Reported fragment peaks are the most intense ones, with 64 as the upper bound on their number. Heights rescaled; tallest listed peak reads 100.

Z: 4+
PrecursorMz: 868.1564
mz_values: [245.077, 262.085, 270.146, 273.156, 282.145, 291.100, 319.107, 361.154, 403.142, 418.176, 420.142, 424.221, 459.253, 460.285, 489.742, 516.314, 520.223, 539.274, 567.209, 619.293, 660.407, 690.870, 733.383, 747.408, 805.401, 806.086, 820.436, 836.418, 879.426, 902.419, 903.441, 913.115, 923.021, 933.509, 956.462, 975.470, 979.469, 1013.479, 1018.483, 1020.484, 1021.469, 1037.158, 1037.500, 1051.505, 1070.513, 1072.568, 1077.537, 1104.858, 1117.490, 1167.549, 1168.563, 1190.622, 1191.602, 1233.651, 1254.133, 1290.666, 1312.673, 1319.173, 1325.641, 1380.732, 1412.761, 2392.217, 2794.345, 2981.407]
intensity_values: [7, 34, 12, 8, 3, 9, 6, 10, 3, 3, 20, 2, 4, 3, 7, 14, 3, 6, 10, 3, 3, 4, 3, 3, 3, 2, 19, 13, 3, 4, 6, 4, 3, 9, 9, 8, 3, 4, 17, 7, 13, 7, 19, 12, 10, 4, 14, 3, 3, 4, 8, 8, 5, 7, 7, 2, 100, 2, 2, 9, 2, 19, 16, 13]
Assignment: TC[Carbamidomethyl]VADESAENC[Carbamidomethyl]DK[Carboxymethyl]SLHTLFGDKLC[Carbamidomethyl]TVATLR
Confidence: 35%
Measured neutral mass: 3468.596 Da
Peak annotations: 262.09 [b(2)], 361.15 [b(3)], 460.29 [y(4)], 660.41 [y(6)], 690.87 [y(12)(2+)], 747.41 [y(13)(2+)], 820.44 [y(7)], 836.42 [y(21)(3+)], 879.43 [y(22)(3+)], 923.02 [y(16)(2+)], 933.51 [y(8)], 1013.48 [y(26)(3+)], 1037.16 [y(27)(3+)], 1037.50 [y(27)(3+) M+1], 1233.65 [y(11)], 1254.13 [y(21)(2+)], 1380.73 [y(12)], 2794.35 [y(24)]

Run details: The sample was sourced from Homo sapiens. Label-free proteomics of cerebrospinal fluid from children with bacterial meningitis, viral meningitis and non-infected hospital controls. The aim is to find proteins that distinguish bacterial meningitis from the other groups as diagnostic biomarkers. The sample: material: cerebrospinal fluid. Proteolysis: trypsin. MS/MS acquired on Q Exactive. Charge deconvolution was applied to those fragments whose charge was readable.